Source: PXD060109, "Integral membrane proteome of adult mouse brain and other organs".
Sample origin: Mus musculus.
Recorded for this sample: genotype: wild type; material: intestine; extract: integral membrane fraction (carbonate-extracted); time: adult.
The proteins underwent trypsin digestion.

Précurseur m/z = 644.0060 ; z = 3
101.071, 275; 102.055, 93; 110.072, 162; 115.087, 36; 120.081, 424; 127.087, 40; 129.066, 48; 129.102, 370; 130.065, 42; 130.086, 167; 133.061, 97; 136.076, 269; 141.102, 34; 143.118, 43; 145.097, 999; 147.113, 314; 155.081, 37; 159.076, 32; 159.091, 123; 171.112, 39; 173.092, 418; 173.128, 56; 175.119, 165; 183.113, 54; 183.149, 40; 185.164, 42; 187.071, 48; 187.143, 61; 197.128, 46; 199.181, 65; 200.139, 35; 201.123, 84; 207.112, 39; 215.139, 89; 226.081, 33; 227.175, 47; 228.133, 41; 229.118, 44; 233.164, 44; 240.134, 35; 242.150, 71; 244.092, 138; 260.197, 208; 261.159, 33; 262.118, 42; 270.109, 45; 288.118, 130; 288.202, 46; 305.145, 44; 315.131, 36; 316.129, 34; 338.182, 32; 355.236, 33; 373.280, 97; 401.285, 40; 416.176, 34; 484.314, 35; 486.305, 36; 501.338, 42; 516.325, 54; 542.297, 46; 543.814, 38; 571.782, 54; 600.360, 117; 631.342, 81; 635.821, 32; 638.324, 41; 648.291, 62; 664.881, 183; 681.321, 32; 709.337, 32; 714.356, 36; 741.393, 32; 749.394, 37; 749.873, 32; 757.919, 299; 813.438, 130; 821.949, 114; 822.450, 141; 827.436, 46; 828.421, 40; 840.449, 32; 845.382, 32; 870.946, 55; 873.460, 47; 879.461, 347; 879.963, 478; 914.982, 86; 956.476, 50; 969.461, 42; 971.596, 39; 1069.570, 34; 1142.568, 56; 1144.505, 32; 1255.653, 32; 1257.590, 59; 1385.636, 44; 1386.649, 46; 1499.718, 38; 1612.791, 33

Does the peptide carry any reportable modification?
No, nothing to report.

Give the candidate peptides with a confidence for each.
1) TADQWEIDRNSIQLLK - 0.99

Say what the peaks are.
a2 (145.10); y14 2+ 13C (879.96); b2 (173.09); y1-H2O (129.10); y14 2+ (879.46); y1 (147.11); y12 2+ (757.92); imm. Q (101.07); y2 (260.20); y11 2+ (664.88); y1-NH3 (130.09); y13 2+ 13C (822.45); int DQ (244.09); b3 (288.12); y13-NH3 2+ (813.44); imm. W (159.09); y10 2+ (600.36); y13 2+ (821.95); y3 (373.28); imm. E (102.06); y15 2+ (914.98); int SI (201.12); int IQ (242.15); int LL-CO (199.18); y3 2+ (187.14); int SI-CO (173.13); y14-NH3 2+ (870.95); int SI-H2O (183.11); int AD (187.07); int LL (227.18); b3-H2O (270.11); int ID (229.12); y4 (501.34); precursor-NH3 3+ (638.32); y8 (971.60); y9 2+ (543.81); b2-H2O (155.08); int ADQ (315.13); y8 2+ (486.31); y4-NH3 (484.31); b4 (416.18); int WE (316.13); int IQL (355.24); int AD-CO (159.08)